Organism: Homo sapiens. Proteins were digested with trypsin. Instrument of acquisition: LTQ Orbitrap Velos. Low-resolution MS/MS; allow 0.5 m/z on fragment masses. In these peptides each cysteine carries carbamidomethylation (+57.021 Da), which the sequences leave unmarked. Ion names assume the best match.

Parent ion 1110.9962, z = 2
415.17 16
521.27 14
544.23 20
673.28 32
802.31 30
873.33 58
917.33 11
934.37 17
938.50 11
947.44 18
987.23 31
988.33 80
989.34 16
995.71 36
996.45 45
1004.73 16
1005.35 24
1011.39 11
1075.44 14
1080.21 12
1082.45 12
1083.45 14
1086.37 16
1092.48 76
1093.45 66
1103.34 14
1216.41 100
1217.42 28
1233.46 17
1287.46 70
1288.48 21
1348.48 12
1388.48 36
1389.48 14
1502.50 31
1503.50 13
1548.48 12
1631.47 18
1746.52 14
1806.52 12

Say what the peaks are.
415.17 [y3], 544.23 [y4], 673.28 [y5], 802.31 [y6], 873.33 [y7], 988.33 [y8], 1103.34 [y9], 1216.41 [y10], 1287.46 [y11], 1388.48 [y12], 1502.50 [y13], 1746.52 [y15], 947.44 [y16++], 1004.73 [y17++], 934.37 [b8], 1005.35 [b9], 1233.46 [b11], 1348.48 [b12], 1548.48 [b14], 1806.52 [b16], 1086.37 [y9-NH3], 938.50 [y16-H2O++], 917.33 [b8-NH3], 989.34 [y8 isotope], 1217.42 [y10 isotope], 1288.48 [y11 isotope], 1389.48 [y12 isotope], 1503.50 [y13 isotope]

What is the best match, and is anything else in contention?
VIDFDENTALDDAEEESFR(+6)
P(correct): 99%

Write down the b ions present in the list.
b8, b9, b11, b12, b14 and b16.

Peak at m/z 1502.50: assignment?
That's y13 at m/z 1502.50, in other words the last 13 residues (NTALDDAEEESFR), charge 1+.